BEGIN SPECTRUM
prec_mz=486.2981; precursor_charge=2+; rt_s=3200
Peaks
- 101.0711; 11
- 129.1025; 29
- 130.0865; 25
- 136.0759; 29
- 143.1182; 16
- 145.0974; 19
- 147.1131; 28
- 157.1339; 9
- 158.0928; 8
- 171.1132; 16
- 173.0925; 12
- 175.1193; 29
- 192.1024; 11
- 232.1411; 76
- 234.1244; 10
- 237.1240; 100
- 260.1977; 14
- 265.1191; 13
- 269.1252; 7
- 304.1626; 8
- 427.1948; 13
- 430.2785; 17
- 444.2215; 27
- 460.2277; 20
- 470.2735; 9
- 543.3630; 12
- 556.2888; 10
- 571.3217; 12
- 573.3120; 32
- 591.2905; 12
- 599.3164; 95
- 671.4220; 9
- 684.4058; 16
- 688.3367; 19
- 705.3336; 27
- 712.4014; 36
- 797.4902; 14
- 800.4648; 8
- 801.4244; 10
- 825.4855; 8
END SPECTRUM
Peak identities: 147.11 is y1 | 260.20 is y2 | 470.27 is b4 | 599.32 is b5 | 712.40 is b6 | 825.49 is b7 | 129.10 is y1-H2O | 130.09 is y1-NH3 | 269.13 is b2-NH3 | 571.32 is a5 | 684.41 is a6 | 797.49 is a7
Peptide: ERIAEILK
Estimated probability: 0.99
PTMs: none
Calculated mass: 970.5811 Da
Explained intensity: 33%
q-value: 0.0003
From protein: Small ribosomal subunit protein uS8 (rpsH, Q8RIH0)
Residues: 34-41
Precursor neutral mass: 970.582 Da
Order taken from the database: E1-A4
Probably mixed in: VALDIGNNR/2 at m/z 486.27, with 171.11 is b2 | 175.12 is y1 | 460.23 is y4 | 573.31 is y5 | 688.34 is y6 | 801.42 is y7

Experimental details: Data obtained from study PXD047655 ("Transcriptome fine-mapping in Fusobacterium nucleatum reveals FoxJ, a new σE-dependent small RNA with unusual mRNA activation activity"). The sample material stems from Fusobacterium nucleatum subsp. nucleatum ATCC 23726. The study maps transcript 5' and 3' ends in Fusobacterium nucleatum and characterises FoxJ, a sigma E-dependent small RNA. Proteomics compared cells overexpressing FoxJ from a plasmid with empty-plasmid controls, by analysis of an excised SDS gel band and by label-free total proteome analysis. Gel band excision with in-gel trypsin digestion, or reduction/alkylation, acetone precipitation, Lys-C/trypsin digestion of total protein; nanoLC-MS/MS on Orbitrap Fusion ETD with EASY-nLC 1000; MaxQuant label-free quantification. Sample details: strain: ATCC 23726; material: cells; genome: NZ_CP028109.1. Peptides were generated by digestion with trypsin. Instrument = Orbitrap Fusion; fragmentation = HCD.